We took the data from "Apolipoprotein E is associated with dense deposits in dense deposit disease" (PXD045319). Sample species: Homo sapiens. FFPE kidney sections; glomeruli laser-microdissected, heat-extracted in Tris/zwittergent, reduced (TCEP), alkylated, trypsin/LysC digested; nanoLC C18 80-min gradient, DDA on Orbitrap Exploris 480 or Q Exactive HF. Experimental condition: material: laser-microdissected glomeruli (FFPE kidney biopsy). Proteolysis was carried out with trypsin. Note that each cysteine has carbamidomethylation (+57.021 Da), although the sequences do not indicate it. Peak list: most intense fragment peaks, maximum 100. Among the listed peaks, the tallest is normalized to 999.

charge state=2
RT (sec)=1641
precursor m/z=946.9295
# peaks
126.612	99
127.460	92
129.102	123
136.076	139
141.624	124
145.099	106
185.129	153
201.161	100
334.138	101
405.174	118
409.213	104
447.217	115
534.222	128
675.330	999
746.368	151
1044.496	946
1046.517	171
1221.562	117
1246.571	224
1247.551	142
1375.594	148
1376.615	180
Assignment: IAFDAESDPSNAPGSGTEK
Confidence: highly likely
Mods: none | Molecular formula: C79H121N21O33 | Monoisotopic mass: 1891.8436 Da | Mass error: +0.5 ppm | Intensity explained: 60% | Bond coverage: 5 of 18 | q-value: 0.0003 | From protein: Engulfment and cell motility protein 2 (ELMO2, Q96JJ3) | Position in protein: 322-340 | Species: Homo sapiens | Neutral mass: 1891.844 Da
Peak annotations: y7 = 675.330, y8 = 746.368, y11 = 1044.496, y14 = 1375.594, b2 = 185.129, y1-H2O = 129.102, AFD internal = 334.138, AFDA internal = 405.174